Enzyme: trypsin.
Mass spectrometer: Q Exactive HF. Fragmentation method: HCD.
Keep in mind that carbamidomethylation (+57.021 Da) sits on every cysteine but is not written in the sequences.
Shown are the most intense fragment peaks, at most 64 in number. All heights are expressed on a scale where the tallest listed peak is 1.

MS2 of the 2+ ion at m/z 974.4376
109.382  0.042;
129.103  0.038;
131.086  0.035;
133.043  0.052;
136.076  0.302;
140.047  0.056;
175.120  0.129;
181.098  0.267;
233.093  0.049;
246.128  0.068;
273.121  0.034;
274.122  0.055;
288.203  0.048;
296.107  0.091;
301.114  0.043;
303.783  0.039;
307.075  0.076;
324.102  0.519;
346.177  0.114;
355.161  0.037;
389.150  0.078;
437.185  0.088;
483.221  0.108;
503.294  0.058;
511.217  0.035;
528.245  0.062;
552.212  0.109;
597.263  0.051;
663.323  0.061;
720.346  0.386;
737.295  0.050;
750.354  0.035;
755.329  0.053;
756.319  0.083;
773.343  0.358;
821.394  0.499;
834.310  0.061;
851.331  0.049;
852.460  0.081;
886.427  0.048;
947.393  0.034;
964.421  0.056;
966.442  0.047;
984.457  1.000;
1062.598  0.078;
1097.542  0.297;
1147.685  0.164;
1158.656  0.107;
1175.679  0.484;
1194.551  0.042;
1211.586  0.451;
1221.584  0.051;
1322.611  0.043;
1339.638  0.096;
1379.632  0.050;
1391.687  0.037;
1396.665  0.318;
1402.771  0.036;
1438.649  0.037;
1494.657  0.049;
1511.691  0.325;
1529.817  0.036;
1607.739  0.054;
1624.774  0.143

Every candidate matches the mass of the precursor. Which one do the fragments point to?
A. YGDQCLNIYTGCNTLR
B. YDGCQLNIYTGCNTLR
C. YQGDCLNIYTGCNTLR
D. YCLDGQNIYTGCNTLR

Answer D: YCLDGQNIYTGCNTLR.

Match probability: 99%
Marked peaks: imm. C(cam) (133.043), imm. Y (136.076), y1 (175.120), internal CL-CO (246.128), internal CL (274.122), y2 (288.203), a2 (296.107), internal DGQ (301.114), b2 (324.102), internal CLD (389.150), b3 (437.185), y4 (503.294), b4 (552.212), y5 (663.323), y6 (720.346), b6 (737.295), y7 (821.394), b7-NH3 (834.310), b7 (851.331), b8-NH3 (947.393), b8 (964.421), y8-H2O (966.442), y8 (984.457), y9 (1097.542), y10-NH3 (1194.551), y10 (1211.586), y11-NH3 (1322.611), y11 (1339.638), y12-NH3 (1379.632), y12 (1396.665), y13-NH3 (1494.657), y13 (1511.691), y14-NH3 (1607.739), y14 (1624.774)